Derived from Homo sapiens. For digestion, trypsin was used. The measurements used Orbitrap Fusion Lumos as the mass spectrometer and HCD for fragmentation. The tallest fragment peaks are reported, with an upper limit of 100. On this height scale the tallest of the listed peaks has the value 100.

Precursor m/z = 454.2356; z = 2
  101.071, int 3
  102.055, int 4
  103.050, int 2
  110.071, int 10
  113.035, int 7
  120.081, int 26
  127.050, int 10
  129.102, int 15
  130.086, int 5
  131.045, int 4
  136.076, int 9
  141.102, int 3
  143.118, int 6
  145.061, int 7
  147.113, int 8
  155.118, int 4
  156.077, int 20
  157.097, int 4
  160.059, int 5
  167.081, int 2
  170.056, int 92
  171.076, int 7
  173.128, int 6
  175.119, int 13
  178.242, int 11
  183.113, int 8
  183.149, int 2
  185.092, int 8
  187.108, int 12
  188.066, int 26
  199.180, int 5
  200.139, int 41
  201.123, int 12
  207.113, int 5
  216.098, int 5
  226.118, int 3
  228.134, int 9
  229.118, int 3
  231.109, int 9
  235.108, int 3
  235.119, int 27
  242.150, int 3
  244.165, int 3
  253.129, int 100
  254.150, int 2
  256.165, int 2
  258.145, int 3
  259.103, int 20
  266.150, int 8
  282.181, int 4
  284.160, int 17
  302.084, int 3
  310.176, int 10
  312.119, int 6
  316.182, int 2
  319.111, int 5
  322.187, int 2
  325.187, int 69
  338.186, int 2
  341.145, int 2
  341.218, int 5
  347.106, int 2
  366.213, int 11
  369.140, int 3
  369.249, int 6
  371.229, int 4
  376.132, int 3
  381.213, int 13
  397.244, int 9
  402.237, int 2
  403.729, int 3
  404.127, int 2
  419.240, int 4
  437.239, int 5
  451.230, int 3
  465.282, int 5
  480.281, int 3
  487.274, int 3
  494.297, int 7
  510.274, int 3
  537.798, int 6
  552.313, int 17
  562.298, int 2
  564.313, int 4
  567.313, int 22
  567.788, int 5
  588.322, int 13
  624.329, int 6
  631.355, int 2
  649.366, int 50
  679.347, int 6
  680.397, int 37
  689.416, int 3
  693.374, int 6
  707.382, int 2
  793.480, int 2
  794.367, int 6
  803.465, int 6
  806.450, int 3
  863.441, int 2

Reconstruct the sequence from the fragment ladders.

The neutral mass is 906.457 Da for the 2+ precursor at m/z 454.2356.

y ions read from the C-terminal end; the starting point is water plus a proton (19.018):
y1 156.077: +137.059 = H
y2 253.129: +97.052 = P
y3 366.213: +113.084 = L/I
y4 465.282: +99.069 = V
y5 552.313: +87.031 = S
y6 649.366: +97.053 = P
Last y ion to whole peptide (MH+): 258.10 = maybe E + E

b fragments, read from the N-terminus, starting with one proton (1.007):
b1 131.045: +130.038 = S with the terminal +43.01
b2 188.066: +57.021 = G
b3 259.103: +71.037 = A

It matches [Carbamyl]-SGAPSVLPH, which is 906.456 Da by calculation. The steps do not tell L from I, so the letters chosen there are not shown by the ladders.

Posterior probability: 90%
What each peak is: a1 at 103.050; H immonium at 110.071; b1 at 131.045; y1 at 156.077; PS-CO internal at 157.097; PS-H2O internal at 167.081; b2-H2O at 170.056; PS internal at 185.092; SV internal at 187.108; b2 at 188.066; GAP internal at 226.118; a3 at 231.109; y2-H2O at 235.119; y2 at 253.129; b3 at 259.103; PSV-H2O internal at 266.150; PSV internal at 284.160; y6-H2O 2+ at 316.182; y6 2+ at 325.187; y3 at 366.213; PSVL internal at 397.244; y4 at 465.282; PSVLP internal at 494.297; y5 at 552.313; y6-H2O at 631.355; y6 at 649.366